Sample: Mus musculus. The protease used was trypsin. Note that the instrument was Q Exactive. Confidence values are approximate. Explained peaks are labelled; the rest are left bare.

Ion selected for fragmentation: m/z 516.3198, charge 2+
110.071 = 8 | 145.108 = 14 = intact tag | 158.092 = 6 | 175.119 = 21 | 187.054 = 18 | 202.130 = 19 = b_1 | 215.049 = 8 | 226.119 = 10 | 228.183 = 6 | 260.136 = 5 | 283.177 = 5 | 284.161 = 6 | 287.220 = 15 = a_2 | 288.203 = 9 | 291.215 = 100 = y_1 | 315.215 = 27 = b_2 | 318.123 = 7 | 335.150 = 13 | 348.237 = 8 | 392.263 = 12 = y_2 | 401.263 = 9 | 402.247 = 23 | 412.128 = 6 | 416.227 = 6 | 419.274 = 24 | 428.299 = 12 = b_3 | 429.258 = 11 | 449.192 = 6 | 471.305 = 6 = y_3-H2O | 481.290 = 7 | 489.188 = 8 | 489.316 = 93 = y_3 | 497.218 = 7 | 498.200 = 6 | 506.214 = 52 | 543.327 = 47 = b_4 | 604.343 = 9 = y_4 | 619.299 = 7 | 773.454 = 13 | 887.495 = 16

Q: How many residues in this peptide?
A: Its length is 7 residues.

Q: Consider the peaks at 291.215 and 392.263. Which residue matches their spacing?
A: Here the gap is 101.048, a match for threonine (T) with its residue mass of 101.048.

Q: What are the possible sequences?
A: (itraq4)-GIIDPTK(itraq4) [0.98]

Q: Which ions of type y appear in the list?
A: y1, y2, y3 and y4.